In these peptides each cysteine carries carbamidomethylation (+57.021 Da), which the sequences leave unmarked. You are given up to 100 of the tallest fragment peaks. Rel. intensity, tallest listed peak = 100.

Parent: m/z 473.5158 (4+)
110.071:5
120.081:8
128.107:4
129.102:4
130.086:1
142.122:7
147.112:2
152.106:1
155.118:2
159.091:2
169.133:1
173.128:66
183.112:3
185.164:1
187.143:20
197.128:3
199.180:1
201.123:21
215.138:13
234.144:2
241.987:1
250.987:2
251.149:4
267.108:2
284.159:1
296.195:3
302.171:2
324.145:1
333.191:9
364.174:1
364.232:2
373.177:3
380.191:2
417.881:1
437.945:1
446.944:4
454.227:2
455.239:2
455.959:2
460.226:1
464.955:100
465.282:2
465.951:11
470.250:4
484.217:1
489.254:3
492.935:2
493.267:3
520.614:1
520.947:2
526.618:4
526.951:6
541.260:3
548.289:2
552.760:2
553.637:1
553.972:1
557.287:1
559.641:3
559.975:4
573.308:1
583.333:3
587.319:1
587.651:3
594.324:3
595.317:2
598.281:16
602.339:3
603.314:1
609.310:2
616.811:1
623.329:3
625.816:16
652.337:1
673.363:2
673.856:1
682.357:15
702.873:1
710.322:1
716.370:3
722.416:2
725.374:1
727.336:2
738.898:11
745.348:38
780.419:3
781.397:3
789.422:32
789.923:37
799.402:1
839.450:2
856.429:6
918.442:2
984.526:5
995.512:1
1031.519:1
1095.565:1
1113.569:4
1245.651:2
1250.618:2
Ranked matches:
1. ITVTIIHEKGSELHWK	0.99
Modified residues: none
Elemental formula: C87H139N23O24
Calculated monoisotopic mass: 1890.0363 Da
Precursor mass error: -1.2 ppm
Explained intensity: 39%
From protein: Kinesin-like protein KIF1B (KIF1B, O60333)
Position in protein: 1294-1309
Observed mass: 1890.034 Da
Stretches of unproven order: I1-T2, S11-E12
Fragment assignments:
147.112	y1
333.191	y2
470.250	y3
583.333	y4
799.402	y6
856.429	y7
984.526	y8
1113.569	y9
557.287	y9^2
1250.618	y10
625.816	y10^2
682.357	y11^2
455.239	y11^3
738.898	y12^2
492.935	y12^3
789.422	y13^2
526.618	y13^3
559.641	y14^3
215.138	b2
129.102	y1-H2O
130.086	y1-NH3
781.397	y6-H2O
616.811	y10-H2O^2
780.419	y13-H2O^2
197.128	b2-H2O
296.195	b3-H2O
187.143	a2
284.159	internal TVT-H2O
302.171	internal TVT
364.232	internal IIH
380.191	internal IHE
465.282	internal TIIH
110.071	imm. H
159.091	imm. W
493.267	y12^3+i
526.951	y13^3+i
559.975	y14^3+i
789.923	y13^2+i
Probable co-eluting peptide: SLFGSGYSK, 2+, precursor 473.24. Ions: b2 201.123, y2 234.144, y4 454.227, y5 541.260, y6 598.281, y7 745.348

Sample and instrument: The sample material stems from Homo sapiens. Proteolysis: trypsin. The fragments were produced by HCD.